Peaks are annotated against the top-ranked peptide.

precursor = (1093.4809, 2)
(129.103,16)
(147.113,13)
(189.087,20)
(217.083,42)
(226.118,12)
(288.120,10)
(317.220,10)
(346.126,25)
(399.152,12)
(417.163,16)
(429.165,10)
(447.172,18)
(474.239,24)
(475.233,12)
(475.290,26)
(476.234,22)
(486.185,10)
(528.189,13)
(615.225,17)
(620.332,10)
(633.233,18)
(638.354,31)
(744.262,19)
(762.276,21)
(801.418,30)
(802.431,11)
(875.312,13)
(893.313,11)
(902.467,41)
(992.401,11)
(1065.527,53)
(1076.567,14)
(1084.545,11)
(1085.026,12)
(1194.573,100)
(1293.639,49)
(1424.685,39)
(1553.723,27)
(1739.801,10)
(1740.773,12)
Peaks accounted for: 147.113 = y1 +K, 317.220 = y3 +AV, 475.290 = y5 +GT, 638.354 = y6 +Y, 801.418 = y7 +Y, 902.467 = y8 +T, 1065.527 = y9 +Y, 1194.573 = y10 +E, 1293.639 = y11 +V, 1424.685 = y12 +M, 1553.723 = y13 +E, 1739.801 = y15 +GE, 217.083 = b2 +SE, 346.126 = b3 +E, 447.172 = b4 +T, 633.233 = b6 +GE, 762.276 = b7 +E, 893.313 = b8 +M, 992.401 = b9 +V, 129.103 = y1-18, 429.165 = b4-18, 486.185 = b5-18, 615.225 = b6-18, 744.262 = b7-18, 875.312 = b8-18, 189.087 = a2, 288.120 = int(ETG), 417.163 = int(EETG)
Leading candidate: SEETGEEMVEYTYYGTAVK (99%)
Calculated mass: 2184.9409 Da
Precursor mass error: +2.9 ppm
Share of listed intensity explained: 81%
Bonds covered: 14 of 18
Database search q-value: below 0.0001
Protein match: Heavy metal-binding domain-containing protein (MMP0025, Q6M192)
Residues: 69-87

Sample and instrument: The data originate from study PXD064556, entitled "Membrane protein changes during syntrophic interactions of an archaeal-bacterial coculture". The study's record names Nitratidesulfovibrio vulgaris str. Hildenborough and Methanococcus maripaludis S2. Recorded for this sample: treatment: monoculture; material: whole cells; medium: CCMA medium, anaerobic, 37 °C; time: stationary phase. The peptides come from proteins digested with trypsin. Instrument used: Orbitrap Exploris 480. Fragmentation used: HCD.